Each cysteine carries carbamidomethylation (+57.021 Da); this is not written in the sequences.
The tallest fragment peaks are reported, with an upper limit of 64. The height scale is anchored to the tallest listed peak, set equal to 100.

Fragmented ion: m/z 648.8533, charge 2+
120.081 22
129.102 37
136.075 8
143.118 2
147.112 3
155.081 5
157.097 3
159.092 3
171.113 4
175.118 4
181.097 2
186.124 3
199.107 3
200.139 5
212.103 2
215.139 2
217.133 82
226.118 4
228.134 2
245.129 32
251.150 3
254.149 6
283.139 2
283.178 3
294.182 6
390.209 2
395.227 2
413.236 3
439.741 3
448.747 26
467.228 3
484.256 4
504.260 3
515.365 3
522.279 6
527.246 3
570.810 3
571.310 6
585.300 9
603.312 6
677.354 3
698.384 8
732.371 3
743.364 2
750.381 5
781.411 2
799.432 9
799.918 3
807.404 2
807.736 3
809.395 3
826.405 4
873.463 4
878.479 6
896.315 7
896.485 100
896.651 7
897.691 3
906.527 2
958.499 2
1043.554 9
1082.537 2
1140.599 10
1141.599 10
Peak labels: y7 at 896.485, PF-CO internal at 217.133, a2 at 129.102, PF internal at 245.129, y7++ at 448.747, imm(F) at 120.081, y9 iso1 at 1141.599, y9 at 1140.599, y4 at 585.300, y8 at 1043.554, y6 at 799.432, y5 at 698.384, y7-H2O at 878.479, y8++ at 522.279, y2 at 294.182, b3 at 254.149, PTLTW(kyn) internal at 603.312, PTLTW(kyn)F internal at 750.381, y3 at 484.256, PT-CO internal at 171.113, y9++ at 570.810, y1 at 147.112, b2 at 157.097, PT internal at 199.107, imm(W) at 159.092, y3-NH3 at 467.228, PTLT internal at 413.236, y7-H2O++ at 439.741, TL internal at 215.139, PT-H2O internal at 181.097, y6-H2O at 781.411
Peptide: GVPFPTLTW(kyn)FK
Reliability: 0.90
Chemical formula: C65H93N13O15 | Precursor mass error: +0.5 ppm | Explained intensity: 79% | Cleavages seen: 9 of 10 | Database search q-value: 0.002 | From protein: Titin (Ttn, A2ASS6) | Species: Mus musculus

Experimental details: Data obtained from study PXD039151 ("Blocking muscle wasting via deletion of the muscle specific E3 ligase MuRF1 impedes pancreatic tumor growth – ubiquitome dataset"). Organism(s): Mus musculus. Proteins were proteolysed with trypsin. Measured on Orbitrap Fusion Lumos (HCD).